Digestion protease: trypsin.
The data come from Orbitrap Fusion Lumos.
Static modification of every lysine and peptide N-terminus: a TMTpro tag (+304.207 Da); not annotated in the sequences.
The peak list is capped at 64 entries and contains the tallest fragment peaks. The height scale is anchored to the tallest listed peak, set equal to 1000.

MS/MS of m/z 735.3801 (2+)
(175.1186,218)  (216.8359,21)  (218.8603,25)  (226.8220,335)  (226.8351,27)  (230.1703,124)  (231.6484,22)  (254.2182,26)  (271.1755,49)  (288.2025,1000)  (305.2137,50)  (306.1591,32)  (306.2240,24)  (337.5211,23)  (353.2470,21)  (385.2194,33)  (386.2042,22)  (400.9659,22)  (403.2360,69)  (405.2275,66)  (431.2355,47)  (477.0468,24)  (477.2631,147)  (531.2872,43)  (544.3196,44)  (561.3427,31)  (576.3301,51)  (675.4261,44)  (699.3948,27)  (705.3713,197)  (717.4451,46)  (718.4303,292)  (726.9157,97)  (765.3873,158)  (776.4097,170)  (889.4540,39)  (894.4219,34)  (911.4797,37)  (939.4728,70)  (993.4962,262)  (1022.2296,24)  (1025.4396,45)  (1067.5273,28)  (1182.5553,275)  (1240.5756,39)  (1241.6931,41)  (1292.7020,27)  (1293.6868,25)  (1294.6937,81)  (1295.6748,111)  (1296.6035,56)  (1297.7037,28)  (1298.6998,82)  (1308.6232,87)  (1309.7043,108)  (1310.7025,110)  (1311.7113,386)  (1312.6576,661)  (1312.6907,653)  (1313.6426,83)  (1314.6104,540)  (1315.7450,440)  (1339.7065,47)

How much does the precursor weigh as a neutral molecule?
Neutral mass: 1468.746 Da; formula: (m/z − 1.00728) × 2.

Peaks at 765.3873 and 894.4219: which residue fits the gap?
gap=129.0346; residue=glutamine (Q) with deamidation; residue mass=129.0426

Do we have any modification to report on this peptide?
Yes. The peptide carries the following: deamidation on Q4.

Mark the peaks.
175.12 (y1 +R), 288.20 (y2 +I), 531.29 (y4 +QD), 765.39 (y6 +AY), 894.42 (y7 +Q(+0.98)), 993.50 (y8 +V), 477.26 (b2 +GD), 576.33 (b3 +V), 705.37 (b4 +Q(+0.98)), 776.41 (b5 +A), 939.47 (b6 +Y), 1067.53 (b7 +Q), 1182.56 (b8 +D), 271.18 (y2-NH3), 385.22 (y3-H2O), 386.20 (y3-NH3), 911.48 (a6), 305.21 (tag ion)

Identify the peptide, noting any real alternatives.
#1 GDVQ(+0.98)AYQDIR (secure)